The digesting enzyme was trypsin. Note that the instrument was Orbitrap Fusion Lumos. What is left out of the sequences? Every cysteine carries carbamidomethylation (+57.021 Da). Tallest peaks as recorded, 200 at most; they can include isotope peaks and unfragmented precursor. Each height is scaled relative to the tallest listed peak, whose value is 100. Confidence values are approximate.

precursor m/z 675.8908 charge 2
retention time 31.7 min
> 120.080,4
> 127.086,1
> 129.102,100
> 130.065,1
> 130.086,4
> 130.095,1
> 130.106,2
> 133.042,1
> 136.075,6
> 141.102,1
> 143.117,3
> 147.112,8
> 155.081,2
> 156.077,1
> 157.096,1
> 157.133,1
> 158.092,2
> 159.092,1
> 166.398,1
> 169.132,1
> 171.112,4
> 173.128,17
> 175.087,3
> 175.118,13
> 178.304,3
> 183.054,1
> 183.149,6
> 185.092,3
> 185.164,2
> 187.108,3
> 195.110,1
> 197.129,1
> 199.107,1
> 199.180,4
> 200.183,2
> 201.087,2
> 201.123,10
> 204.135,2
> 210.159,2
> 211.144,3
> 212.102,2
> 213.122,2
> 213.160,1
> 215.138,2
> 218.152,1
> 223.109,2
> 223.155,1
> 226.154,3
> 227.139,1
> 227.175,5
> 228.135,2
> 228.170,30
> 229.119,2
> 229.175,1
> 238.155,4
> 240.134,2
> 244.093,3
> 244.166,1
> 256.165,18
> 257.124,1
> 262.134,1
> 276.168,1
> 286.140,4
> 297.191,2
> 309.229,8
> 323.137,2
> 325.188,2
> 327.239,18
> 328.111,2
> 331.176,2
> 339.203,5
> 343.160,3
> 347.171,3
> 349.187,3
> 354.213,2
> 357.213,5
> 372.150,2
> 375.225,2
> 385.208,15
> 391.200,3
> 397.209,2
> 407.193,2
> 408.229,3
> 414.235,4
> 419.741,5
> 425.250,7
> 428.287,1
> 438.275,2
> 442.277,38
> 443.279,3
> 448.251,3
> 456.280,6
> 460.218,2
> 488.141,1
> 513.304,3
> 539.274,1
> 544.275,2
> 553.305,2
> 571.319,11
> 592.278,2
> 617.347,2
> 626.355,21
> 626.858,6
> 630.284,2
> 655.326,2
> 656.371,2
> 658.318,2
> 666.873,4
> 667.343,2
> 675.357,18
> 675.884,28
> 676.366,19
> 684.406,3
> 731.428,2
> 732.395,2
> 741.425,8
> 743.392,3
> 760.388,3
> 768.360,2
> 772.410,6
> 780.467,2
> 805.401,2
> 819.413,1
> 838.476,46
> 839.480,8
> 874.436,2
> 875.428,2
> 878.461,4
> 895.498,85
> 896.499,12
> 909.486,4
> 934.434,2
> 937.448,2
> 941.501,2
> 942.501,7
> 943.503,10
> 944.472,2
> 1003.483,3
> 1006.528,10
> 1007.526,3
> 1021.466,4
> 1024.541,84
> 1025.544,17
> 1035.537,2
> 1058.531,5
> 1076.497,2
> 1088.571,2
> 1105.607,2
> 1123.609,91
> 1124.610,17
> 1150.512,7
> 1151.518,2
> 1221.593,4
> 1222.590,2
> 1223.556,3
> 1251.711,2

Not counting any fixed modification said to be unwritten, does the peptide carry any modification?
No, none.

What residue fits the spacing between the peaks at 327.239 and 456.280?
Difference 129.041, in line with glutamate (E) (residue mass 129.043).

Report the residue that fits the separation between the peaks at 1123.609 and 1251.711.
The gap is 128.102, which matches lysine (K), residue mass 128.095.

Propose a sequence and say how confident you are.
VKVEGPGIEPGIR
Match confidence: confident, 99%

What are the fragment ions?
1123.609 [y11]; 895.498 [y9]; 1024.541 [y10]; 838.476 [y8]; 442.277 [y4]; 228.170 [b2]; 626.355 [y12 2+]; 327.239 [b3]; 1124.610 [y11 M+1]; 1025.544 [y10 M+1]; 175.118 [y1]; 896.499 [y9 M+1]; 571.319 [y5]; 201.123 [internal VE-CO]; 1006.528 [y10-H2O]; 741.425 [y7]; 839.480 [y8 M+1]; 309.229 [b3-H2O]; 425.250 [y4-NH3]; 456.280 [b4]; 626.858 [y12 2+ M+1]; 339.203 [internal KVE-H2O]; 357.213 [internal KVE]; 419.741 [y8 2+]; 414.235 [internal KVEG]; 286.140 [internal VEG]; 171.112 [internal GI]; 448.251 [y9 2+]; 1007.526 [y10-H2O M+1]; 211.144 [b2-NH3]; 684.406 [y6]; 443.279 [y4 M+1]; 143.117 [internal GI-CO]; 513.304 [b5]; 229.119 [internal VE]; 617.347 [y12-H2O 2+]; 397.209 [internal PGIE]; 155.081 [internal GP]; 780.467 [b8]; 553.305 [y5-H2O]; 438.275 [b4-H2O]; 325.188 [b7-H2O 2+]; 210.159 [b2-H2O]; 1105.607 [y11-H2O]; 1251.711 [y12]; 158.092 [y1-NH3]; 212.102 [internal GPG]; 229.175 [b2 M+1]; 428.287 [a4]; 127.086 [internal GP-CO]

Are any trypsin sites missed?
The number of missed sites is 1: after K2.

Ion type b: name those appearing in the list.
b2, b3, b4, b5 and b8.

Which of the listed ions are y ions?
y1, y4, y5, y6, y7, y8, y9, y10, y11 and y12.